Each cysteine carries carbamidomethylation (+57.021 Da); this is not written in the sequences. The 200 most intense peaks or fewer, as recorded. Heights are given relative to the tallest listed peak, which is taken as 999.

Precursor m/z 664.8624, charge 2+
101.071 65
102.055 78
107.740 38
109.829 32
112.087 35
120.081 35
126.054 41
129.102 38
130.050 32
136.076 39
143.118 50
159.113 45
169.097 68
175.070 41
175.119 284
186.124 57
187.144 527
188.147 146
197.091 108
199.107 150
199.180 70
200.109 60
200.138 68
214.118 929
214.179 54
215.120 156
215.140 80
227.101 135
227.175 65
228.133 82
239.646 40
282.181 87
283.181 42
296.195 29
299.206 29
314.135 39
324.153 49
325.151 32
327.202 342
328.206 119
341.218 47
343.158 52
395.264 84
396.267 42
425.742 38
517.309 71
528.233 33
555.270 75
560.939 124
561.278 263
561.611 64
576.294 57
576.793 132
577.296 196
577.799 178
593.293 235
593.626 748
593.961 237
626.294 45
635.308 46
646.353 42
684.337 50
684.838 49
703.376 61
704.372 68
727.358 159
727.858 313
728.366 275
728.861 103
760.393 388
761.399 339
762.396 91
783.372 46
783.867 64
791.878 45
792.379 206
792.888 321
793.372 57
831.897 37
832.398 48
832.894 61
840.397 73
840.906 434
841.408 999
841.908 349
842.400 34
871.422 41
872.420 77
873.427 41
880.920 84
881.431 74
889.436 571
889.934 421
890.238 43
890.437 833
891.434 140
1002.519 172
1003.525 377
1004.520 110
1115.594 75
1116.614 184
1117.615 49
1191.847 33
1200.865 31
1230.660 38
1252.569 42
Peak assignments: {"175.119": "y(1)+", "517.309": "y(4)+", "646.353": "y(5)+", "703.376": "y(6)+", "760.393": "y(7)+", "889.436": "y(8)+", "1002.519": "y(9)+", "1115.594": "y(10)+", "214.118": "b(2)+", "327.202": "b(3)+", "871.422": "y(8)-H2O+", "197.091": "b(2)-NH3+", "186.124": "a(2)+", "299.206": "a(3)+", "341.218": "int NLL", "101.071": "Imm-Q", "102.055": "Imm-E", "112.087": "Imm-R-NH3", "215.120": "b(2)+ iso1", "328.206": "b(3)+ iso1", "761.399": "y(7)+ iso1", "762.396": "y(7)+ iso2"}
First choice: VNLLEGGEQTLR
Assignment confidence: very high, 99%
Monoisotopic mass: 1327.7096 Da | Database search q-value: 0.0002 | Precursor neutral mass: 1327.710 Da | Order not shown by the fragments: V1-N2, Q9-L11

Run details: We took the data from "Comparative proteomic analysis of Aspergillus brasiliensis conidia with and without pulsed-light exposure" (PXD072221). Species: Aspergillus brasiliensis CBS 101740. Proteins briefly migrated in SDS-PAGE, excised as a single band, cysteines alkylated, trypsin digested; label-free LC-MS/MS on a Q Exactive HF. Protease for the digest: trypsin. Instrument: Q Exactive HF.